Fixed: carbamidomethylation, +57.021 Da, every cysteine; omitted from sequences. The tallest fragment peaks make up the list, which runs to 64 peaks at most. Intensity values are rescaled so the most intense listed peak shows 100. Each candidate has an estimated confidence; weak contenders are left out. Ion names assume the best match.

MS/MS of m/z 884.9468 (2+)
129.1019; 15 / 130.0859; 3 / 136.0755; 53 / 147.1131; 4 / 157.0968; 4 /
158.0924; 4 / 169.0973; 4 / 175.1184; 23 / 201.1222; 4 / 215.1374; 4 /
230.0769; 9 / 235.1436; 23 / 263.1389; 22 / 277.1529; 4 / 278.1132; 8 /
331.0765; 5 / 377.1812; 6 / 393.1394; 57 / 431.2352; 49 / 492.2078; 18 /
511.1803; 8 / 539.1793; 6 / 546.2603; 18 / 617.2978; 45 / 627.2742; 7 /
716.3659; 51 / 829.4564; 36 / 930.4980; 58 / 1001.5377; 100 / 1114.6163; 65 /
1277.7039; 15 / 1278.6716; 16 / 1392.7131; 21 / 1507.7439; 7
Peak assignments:
* 175.1184 = y(1) +R
* 431.2352 = y(3) +QQ
* 546.2603 = y(4) +D
* 617.2978 = y(5) +A
* 716.3659 = y(6) +V
* 829.4564 = y(7) +L
* 930.4980 = y(8) +T
* 1001.5377 = y(9) +A
* 1114.6163 = y(10) +L
* 1392.7131 = y(12) +DY
* 263.1389 = b(2) +VY
* 377.1812 = b(3) +N
* 492.2078 = b(4) +D
* 158.0924 = y(1)-NH3
* 235.1436 = a(2)
* 215.1374 = internal TL
* 230.0769 = internal ND
* 277.1529 = internal YL
* 278.1132 = internal YN
* 393.1394 = internal YND
* 136.0755 = immonium Y
Leading candidate: VYNDYLATLVADQQR
How sure: 0.99
PTMs: none; Chemical formula: C78H121N21O26; Calculated mass: 1767.8792 Da; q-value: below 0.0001

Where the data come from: The peptides result from digestion with trypsin. The measurements were made on Q Exactive.